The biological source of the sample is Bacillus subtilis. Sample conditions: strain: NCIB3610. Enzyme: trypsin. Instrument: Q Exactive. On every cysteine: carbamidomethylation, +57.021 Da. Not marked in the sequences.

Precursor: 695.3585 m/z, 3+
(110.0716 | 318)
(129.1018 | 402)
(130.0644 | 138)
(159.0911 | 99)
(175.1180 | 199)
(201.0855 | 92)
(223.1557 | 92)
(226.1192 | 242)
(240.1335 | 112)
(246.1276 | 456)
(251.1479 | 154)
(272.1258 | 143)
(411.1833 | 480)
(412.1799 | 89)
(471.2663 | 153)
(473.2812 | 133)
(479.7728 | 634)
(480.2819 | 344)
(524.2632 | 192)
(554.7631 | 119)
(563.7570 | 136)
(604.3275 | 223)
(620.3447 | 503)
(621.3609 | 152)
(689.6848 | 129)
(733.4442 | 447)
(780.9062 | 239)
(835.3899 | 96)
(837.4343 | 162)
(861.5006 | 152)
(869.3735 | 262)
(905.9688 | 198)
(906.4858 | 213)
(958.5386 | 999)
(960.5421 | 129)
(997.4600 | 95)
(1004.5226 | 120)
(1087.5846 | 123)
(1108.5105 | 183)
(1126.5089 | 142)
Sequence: CIHLSEEKEPQIFNAIR, firm, 99%
Modifications: only the fixed ones; Calculated monoisotopic mass: 2083.0521 Da; Precursor mass error: +0.8 ppm; Matched intensity: 72%; Backbone bonds with an ion: 11 of 16; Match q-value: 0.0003; Taxon: Bacillus subtilis; Neutral mass: 2083.054 Da; Order not fixed by the main ion series: C1-I2, S5-E7, N14-I16
Fragment ions: Imm-H 110.0716; y1 175.1180; int. IH-CO 223.1557; a2 246.1276; int. IH 251.1479; b3 411.1833; y8-NH3^2+ 471.2663; y4 473.2812; y8^2+ 479.7728; b4 524.2632; b9-H2O^2+ 554.7631; b9^2+ 563.7570; y5 620.3447; precursor-NH3^3+ 689.6848; y6 733.4442; y13^2+ 780.9062; y14^2+ 837.4343; y7 861.5006; b7 869.3735; y15^2+ 905.9688; y8 958.5386; b8 997.4600; y9 1087.5846; b9-H2O 1108.5105; b9 1126.5089